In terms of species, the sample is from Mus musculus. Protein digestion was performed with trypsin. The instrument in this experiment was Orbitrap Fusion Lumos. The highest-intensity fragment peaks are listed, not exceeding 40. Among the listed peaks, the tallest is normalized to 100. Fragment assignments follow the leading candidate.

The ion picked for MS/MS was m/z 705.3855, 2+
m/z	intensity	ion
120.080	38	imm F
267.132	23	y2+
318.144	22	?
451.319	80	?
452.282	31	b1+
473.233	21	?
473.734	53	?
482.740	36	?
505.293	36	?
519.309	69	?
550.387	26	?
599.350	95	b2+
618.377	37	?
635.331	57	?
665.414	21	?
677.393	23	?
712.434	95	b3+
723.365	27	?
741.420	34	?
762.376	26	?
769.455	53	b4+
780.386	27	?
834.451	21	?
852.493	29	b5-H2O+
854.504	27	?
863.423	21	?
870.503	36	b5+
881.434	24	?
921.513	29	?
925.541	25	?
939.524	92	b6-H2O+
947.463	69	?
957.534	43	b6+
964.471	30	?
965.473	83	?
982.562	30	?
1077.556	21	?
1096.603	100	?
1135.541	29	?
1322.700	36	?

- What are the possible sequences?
  (tmtpro)-FFIGTSVSTF 99%

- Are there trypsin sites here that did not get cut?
  Missed cleavages: none.

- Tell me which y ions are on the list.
  y2.

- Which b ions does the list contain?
  b1, b2, b3, b4, b5 and b6.